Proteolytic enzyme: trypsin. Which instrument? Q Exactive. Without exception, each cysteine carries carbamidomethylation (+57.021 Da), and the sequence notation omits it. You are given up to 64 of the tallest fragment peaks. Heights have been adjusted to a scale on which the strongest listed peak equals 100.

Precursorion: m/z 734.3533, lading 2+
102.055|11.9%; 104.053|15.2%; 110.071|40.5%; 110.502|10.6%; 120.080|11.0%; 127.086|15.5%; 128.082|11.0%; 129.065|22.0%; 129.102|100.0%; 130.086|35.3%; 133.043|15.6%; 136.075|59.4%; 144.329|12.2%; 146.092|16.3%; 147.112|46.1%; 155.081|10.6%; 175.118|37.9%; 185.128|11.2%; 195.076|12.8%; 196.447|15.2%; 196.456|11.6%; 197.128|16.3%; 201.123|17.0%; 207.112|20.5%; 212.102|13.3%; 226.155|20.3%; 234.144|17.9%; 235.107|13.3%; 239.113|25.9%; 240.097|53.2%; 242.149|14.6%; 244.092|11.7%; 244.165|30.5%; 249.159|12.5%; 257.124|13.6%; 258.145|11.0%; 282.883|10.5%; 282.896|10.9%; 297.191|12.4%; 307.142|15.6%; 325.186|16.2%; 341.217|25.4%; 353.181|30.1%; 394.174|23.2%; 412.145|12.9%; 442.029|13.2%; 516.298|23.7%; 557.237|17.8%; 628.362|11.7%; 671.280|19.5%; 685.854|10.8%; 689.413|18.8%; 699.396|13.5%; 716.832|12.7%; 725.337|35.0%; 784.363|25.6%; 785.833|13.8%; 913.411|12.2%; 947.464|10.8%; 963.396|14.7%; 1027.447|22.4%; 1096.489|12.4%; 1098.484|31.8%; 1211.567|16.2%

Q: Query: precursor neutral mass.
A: It comes to 1466.692 Da, via (m/z − 1.00728) × 2.

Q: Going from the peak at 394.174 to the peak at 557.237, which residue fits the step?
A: Between the peaks lies a gap of 163.063, matching tyrosine (Y), for which the residue mass is 163.063.

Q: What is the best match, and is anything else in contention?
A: QQIANELNYSCK, probability 90%

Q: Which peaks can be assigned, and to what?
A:
* 129.102 = y1-H2O
* 136.075 = Imm-Y
* 240.097 = b2-NH3
* 147.112 = y1
* 130.086 = y1-NH3
* 725.337 = parent-H2O++
* 1098.484 = y9
* 353.181 = b3-NH3
* 239.113 = b2-H2O
* 784.363 = y6
* 394.174 = y3
* 1027.447 = y8
* 671.280 = y5
* 557.237 = y4
* 1211.567 = y10
* 307.142 = y2
* 133.043 = Imm-C(cam)
* 257.124 = b2
* 913.411 = y7
* 102.055 = Imm-E

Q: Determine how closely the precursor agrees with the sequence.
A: The calculated m/z comes out at 734.3485, for an error of +6.6 ppm.

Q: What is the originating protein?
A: WASH complex subunit 5 (WASHC5, A0A671X7K2), residues 960 to 971.